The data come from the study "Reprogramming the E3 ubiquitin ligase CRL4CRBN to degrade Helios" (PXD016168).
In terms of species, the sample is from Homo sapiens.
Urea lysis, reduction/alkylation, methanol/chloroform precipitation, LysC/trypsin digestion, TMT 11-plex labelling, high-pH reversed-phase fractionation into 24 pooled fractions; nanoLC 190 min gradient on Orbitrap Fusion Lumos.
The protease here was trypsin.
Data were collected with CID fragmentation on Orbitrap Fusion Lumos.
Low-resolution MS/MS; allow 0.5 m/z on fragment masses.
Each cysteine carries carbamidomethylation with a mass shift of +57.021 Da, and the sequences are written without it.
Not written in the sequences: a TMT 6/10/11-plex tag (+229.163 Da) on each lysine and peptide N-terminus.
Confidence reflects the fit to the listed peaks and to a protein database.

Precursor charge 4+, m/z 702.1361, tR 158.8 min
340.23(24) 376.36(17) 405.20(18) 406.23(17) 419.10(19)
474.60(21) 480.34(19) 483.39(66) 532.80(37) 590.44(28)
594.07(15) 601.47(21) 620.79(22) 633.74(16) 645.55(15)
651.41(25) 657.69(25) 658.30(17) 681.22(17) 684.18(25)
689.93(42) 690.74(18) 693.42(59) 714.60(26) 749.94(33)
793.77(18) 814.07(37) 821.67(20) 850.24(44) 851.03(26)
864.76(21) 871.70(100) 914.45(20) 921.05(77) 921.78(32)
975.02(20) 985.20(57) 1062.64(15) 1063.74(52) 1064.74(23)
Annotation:
480.34,b2
483.39,b6^2+
532.80,b7^2+
590.44,b8^2+
601.47,y10^2+
651.41,b4
658.30,y11^2+
689.93,b10^2+
714.60,y12^2+
749.94,y13^2+
814.07,y14^2+
871.70,y15^2+
921.05,y16^2+
985.20,y17^2+
ID: LHNGWQVDQAILSEEDRVVVIR
Est. probability: 99%
Calculated mass: 2804.5136 Da; Mass error: +0.6 ppm; Intensity explained: 48%; Bonds covered: 10 of 21; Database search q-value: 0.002; Protein match: Thioredoxin-like protein 4A (TXNL4A, P83876); Position in protein: 8-29; Species: Homo sapiens; Precursor neutral mass: 2804.515 Da; Peptide ends: one end was not made by the enzyme; Order not shown by the fragments: L1-H2, N3-G4, S13-R22